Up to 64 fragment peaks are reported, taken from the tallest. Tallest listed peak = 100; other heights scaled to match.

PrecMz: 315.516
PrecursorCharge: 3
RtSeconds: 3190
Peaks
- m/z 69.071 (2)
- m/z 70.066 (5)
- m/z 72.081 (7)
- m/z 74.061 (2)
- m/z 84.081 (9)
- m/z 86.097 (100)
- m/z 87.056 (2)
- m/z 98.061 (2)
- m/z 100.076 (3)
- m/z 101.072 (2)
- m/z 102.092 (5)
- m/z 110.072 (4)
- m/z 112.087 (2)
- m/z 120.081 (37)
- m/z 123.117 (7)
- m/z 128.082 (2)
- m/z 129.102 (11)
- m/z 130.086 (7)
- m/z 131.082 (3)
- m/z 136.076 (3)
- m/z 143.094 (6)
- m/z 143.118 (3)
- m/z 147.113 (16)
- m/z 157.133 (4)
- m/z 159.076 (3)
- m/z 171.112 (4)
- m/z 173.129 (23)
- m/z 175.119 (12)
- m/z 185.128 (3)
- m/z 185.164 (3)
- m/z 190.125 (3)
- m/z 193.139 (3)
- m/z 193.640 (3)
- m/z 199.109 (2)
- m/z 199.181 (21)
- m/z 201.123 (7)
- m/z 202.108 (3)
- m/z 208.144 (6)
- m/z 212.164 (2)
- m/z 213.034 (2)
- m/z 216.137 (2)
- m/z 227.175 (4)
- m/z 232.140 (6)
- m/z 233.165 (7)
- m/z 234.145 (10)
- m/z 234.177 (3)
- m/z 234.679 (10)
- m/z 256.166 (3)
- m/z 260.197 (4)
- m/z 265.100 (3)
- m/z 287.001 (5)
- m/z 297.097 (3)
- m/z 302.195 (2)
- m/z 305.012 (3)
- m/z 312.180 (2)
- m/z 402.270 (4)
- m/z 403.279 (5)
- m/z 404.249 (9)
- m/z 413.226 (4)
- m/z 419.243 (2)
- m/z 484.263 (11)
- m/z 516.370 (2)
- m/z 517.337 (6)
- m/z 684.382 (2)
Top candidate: FISLATHR (98%)
Modifications: none
Formula: C43H69N13O11
Matched intensity: 40%
From protein: EF-hand domain-containing protein (pbo-1, Q9N2Y1)
Protein's organism: Caenorhabditis elegans
Measured neutral mass: 943.526 Da
Order not shown by the fragments: F1-I2, S3-L4
Annotation:
74.061,immonium T
86.097,immonium L/I
110.072,immonium H
112.087,immonium R-NH3
120.081,immonium F
175.119,y1
233.165,a2
312.180,y2
413.226,y3
484.263,y4
684.382,y6

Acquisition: The study's record names Caenorhabditis elegans and Homo sapiens. Protease: trypsin. Acquired on Q Exactive HF with HCD.